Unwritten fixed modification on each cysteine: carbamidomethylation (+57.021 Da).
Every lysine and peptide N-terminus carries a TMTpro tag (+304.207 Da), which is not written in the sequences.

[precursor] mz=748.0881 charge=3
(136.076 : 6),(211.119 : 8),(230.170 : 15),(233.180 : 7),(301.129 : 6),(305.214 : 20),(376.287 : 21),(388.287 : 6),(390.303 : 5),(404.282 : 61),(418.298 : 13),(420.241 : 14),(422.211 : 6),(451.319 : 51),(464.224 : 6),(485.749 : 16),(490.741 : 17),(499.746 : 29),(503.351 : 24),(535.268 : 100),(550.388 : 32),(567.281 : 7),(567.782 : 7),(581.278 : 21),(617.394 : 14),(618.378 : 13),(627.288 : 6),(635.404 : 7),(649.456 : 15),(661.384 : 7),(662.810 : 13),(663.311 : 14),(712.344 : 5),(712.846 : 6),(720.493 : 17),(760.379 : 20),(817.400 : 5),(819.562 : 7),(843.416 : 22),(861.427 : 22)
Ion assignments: 451.319 = y1, 550.388 = y2, 649.456 = y3, 720.493 = y4, 819.562 = y5, 420.241 = b1, 535.268 = b2, 760.379 = b4, 861.427 = b5, 499.746 = b6^2, 581.278 = b7^2, 662.810 = b8^2, 712.344 = b9^2, 843.416 = b5-H2O, 490.741 = b6-H2O^2, 301.129 = internal-HY, 464.224 = internal-PQTH, 627.288 = internal-PQTHY, 136.076 = immonium Y, 305.214 = cleaved tag, 663.311 = b8^2 isotope, 712.846 = b9^2 isotope
Peptide call: DDPQTHYYVVAVVK, probable
PTMs: only the fixed ones; Mass error: +6.0 ppm; Matched intensity: 65%; Bonds covered: 12 of 13; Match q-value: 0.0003; Measured neutral mass: 2241.242 Da

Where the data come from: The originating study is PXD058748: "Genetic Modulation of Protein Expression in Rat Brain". The material is from Rattus norvegicus. Experimental condition: material: whole brain. Protein cleavage by trypsin. Spectra from Orbitrap Fusion, fragmentation method HCD.